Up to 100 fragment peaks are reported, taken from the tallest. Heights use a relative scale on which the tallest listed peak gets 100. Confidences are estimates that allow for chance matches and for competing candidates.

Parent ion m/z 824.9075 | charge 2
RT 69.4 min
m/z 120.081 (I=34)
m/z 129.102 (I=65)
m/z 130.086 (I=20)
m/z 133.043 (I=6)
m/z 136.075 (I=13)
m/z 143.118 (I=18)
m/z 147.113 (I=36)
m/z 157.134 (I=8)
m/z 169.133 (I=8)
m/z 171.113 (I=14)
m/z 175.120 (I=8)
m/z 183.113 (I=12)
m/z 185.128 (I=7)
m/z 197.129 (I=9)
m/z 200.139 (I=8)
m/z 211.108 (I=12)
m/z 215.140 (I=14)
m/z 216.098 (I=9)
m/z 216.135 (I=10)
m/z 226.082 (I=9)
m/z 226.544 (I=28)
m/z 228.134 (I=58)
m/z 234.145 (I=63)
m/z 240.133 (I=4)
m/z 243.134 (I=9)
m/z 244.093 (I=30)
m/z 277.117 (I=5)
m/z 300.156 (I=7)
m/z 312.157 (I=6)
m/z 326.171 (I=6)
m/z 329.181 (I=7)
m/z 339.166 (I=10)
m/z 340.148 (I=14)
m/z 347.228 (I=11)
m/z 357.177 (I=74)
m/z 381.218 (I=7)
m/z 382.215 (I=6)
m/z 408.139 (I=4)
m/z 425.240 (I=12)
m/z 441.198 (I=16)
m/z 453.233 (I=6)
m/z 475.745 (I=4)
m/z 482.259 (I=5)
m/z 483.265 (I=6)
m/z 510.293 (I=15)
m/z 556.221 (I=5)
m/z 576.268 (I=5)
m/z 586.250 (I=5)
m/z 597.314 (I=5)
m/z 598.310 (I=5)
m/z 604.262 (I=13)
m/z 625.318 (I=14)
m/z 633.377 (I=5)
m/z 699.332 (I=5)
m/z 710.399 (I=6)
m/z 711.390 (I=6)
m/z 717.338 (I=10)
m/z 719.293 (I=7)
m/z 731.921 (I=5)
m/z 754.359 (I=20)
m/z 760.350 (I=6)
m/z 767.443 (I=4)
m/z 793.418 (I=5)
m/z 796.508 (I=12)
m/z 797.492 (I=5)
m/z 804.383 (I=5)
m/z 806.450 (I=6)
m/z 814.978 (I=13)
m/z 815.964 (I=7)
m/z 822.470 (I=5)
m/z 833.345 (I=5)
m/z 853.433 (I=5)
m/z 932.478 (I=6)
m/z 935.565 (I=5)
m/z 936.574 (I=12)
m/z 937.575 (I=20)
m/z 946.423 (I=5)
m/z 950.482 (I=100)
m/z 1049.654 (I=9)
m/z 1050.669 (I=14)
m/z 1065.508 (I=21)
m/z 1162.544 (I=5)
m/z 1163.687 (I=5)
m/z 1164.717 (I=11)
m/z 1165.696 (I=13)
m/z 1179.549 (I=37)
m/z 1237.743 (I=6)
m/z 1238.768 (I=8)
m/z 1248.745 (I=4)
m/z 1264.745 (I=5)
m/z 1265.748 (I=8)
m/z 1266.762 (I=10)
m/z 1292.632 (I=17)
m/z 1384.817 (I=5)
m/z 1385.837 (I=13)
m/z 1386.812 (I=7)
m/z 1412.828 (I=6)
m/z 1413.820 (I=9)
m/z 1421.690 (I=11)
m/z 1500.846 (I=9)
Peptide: INELNDPVEDYISK (near certain)
Formula: C72H113N17O27
Bond coverage: 12 of 13
Protein match: Phytoene dehydrogenase-like oxidoreductase (Ferpe_1066, H9UCD0)
Protein positions: 178-191
Species: Fervidobacterium pennivorans
Measured neutral mass: 1647.800 Da
Order not shown by the fragments: I1-N2
Fragment ions: y_1-H2O = 129.102, y_1-NH3 = 130.086, imm. Y = 136.075, y_1 = 147.113, PV-CO internal = 169.133, PV internal = 197.129, a_2 = 200.139, b_2-NH3 = 211.108, EL-CO internal = 215.140, NE-CO internal = 216.098, y_2-H2O = 216.135, NE-H2O internal = 226.082, b_2 = 228.134, y_2 = 234.145, EL internal = 243.134, NE internal = 244.093, DPV internal = 312.157, PVE internal = 326.171, a_3 = 329.181, b_3-H2O = 339.166, b_3-NH3 = 340.148, y_3 = 347.228, b_3 = 357.177, EDY internal = 408.139, DPVE internal = 441.198, b_4-NH3 = 453.233, y_8^2+ = 475.745, y_4 = 510.293, PVEDY internal = 604.262, y_5 = 625.318, b_6 = 699.332, y_6 = 754.359, y_7 = 853.433, y_8-H2O = 932.478, y_8 = 950.482, y_9 = 1065.508, y_10 = 1179.549, y_11 = 1292.632, y_12 = 1421.690

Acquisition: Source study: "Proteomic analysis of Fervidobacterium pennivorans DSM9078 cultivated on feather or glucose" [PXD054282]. Sample source (organism): Fervidobacterium pennivorans DSM 9078. The study asks which enzymes the thermophilic anaerobe Fervidobacterium pennivorans DSM 9078 uses to degrade chicken feather keratin. Cells were grown with feather or glucose as the sole carbon source, and both the cellular proteome and the exoproteome were analysed by label-free shotgun proteomics. Conditions of this sample: strain: DSM 9078; genome: CP003260. The protease used was trypsin. The experiment used Orbitrap Exploris 480 as its mass spectrometer.